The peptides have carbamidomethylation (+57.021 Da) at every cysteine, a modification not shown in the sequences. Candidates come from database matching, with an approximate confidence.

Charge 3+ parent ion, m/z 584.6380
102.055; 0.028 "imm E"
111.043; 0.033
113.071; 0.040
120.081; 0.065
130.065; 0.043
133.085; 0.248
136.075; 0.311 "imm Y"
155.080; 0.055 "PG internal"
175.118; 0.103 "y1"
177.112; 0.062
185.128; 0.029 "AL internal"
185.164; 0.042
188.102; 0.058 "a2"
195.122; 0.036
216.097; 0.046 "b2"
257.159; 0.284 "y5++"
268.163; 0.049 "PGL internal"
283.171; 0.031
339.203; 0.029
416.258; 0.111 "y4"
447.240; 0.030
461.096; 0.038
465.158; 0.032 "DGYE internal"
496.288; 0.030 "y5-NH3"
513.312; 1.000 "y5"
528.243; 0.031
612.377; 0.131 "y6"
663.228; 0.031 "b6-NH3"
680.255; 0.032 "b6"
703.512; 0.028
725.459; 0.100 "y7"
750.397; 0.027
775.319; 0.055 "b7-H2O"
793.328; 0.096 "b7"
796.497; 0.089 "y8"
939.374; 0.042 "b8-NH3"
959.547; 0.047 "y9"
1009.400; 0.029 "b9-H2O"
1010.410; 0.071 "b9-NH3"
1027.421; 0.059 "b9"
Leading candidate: NTDGYEIYALVPGLAR
Confidence: near certain, 99%
Next best: none close
Precursor mass error: +1.8 ppm; Cleavages seen: 9 of 15; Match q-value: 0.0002; Organism: Marchantia polymorpha; Precursor neutral mass: 1750.892 Da

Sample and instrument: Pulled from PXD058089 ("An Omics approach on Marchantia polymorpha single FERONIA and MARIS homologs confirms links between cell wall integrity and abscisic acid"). Species: Marchantia polymorpha. Recorded for this sample: run type: fraction series; material: thallus with rhizoids; pooled conditions: Tak-1, Tak-2, Mpfer-1, Mpmri-1; extract: strong cation exchange fractionation; fraction: SCX fraction 6. Protein cleavage by trypsin. Recorded with HCD fragmentation (instrument: Q Exactive Plus).